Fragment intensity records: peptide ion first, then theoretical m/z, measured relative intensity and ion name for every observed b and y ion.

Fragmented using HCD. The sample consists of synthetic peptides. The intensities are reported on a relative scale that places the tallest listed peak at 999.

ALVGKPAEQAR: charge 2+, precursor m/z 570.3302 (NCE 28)
175.1190 20 y1
185.1284 240 b2
284.1969 100 b3
336.1772 50 y6²⁺
341.2183 60 b4
374.2146 20 y3
400.2247 60 y7²⁺
428.7354 130 y8²⁺
469.3133 50 b5
478.2696 330 y9²⁺
534.8116 60 y10²⁺
574.2944 30 y5
671.3471 999 y6
799.4421 50 y7
856.4636 270 y8
955.5320 110 y9

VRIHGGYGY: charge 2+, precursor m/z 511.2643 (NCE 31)
182.0812 999 y1
239.1026 599 y2
253.6635 50 b4²⁺
256.1768 150 b2
282.1743 140 b5²⁺
310.6850 709 b6²⁺
327.1375 20 y6²⁺
369.2609 50 b3
392.2166 569 b7²⁺
402.1660 150 y3
420.7274 939 b8²⁺
461.7301 40 y8²⁺
506.3198 589 b4
516.2089 60 y5
563.3412 190 b5
620.3627 579 b6
653.2678 100 y6
766.3519 80 y7
783.4260 320 b7
840.4475 380 b8
922.4530 40 y8

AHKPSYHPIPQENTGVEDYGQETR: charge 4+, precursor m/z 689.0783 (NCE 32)
175.1190 140 y1
209.1033 739 b2
276.1666 230 y2
337.1983 150 b3
377.1799 50 y6²⁺
405.2092 180 y3
411.2063 60 b7²⁺
459.7327 60 b8²⁺
462.5702 40 b12³⁺
516.2747 300 b9²⁺
533.2678 190 y4
534.2671 190 b14³⁺
564.8011 50 b10²⁺
590.2892 999 y5
628.8304 220 b11²⁺
684.3464 40 b6
693.3517 210 b12²⁺
750.3731 180 b13²⁺
753.3526 639 y6
800.8970 70 b14²⁺
821.4053 300 b7
829.4077 569 b15²⁺
868.3795 759 y7
878.9419 90 b16²⁺
943.4632 60 b17²⁺
997.4221 829 y8
1000.9767 140 b18²⁺
1031.5421 260 b9
1096.4906 140 y9
1153.5120 140 y10
1254.5597 40 y11

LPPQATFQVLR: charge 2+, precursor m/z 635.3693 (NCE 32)
175.1190 40 y1
211.1441 130 b2
288.2030 20 y2
387.2714 10 y3
515.3300 20 y4
530.3009 280 y9²⁺
578.8273 999 y10²⁺
662.3984 30 y5
763.4461 70 y6
834.4832 150 y7
962.5418 70 y8
1059.5946 639 y9
1156.6473 10 y10